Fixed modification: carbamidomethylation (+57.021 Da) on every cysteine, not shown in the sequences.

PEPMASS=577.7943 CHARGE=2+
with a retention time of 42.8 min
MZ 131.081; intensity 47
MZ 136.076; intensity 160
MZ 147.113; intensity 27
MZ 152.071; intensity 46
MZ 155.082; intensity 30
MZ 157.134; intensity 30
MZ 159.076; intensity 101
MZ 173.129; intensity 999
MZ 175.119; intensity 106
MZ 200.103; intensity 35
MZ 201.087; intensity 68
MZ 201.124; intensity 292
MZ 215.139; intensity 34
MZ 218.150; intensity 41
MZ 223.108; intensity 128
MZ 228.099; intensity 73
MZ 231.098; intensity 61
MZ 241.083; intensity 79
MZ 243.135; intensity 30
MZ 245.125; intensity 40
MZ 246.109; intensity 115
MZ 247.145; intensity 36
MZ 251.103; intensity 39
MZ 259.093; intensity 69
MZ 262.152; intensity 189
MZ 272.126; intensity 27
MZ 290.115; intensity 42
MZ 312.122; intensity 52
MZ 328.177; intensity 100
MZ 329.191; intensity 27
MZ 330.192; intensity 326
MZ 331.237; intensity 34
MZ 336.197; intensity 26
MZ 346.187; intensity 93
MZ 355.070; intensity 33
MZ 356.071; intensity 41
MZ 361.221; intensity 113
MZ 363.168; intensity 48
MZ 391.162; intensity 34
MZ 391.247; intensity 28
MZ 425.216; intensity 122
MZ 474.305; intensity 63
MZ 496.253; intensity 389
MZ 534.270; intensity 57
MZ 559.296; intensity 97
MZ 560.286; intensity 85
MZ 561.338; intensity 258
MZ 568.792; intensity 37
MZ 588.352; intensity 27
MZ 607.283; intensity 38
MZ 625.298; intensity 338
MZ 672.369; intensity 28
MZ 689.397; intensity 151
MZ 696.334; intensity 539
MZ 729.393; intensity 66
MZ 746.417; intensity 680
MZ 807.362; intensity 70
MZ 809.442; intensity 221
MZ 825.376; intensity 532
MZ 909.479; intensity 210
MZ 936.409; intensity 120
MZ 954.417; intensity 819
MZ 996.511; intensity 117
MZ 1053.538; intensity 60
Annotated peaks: 746.417 = y7; 561.338 = y5; 909.479 = y8; 262.152 = y2; 136.076 = Y immonium; 689.397 = y6; 996.511 = y9; 246.109 = b3; 361.221 = y3; 175.119 = y1; 159.076 = b2; 228.099 = b3-H2O; 729.393 = y7-NH3; 474.305 = y4; 1053.538 = y10; 131.081 = a2; 245.125 = y2-NH3; 568.792 = precursor-H2O²⁺; 391.162 = b4-H2O; 672.369 = y6-NH3; 336.197 = y6-H2O²⁺
Best candidate: TGSYGQSIVSR, 99%
Mods: none; Elemental formula: C48H79N15O18; Theoretical neutral mass: 1153.5728 Da; Error: +1.1 ppm; Intensity explained: 30%; Protein's organism: Mycobacterium tuberculosis
Likely co-fragmented peptide: SLEEAEAYSR/2 at m/z 577.77, with 201.124 = b2; 425.216 = y3; 496.253 = y4; 625.298 = y5; 696.334 = y6; 825.376 = y7; 954.417 = y8

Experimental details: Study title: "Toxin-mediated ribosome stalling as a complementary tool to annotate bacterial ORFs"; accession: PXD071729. Sample species: Mycobacterium tuberculosis H37Rv. Digested with trypsin. Mass spectrometer used: Orbitrap Eclipse.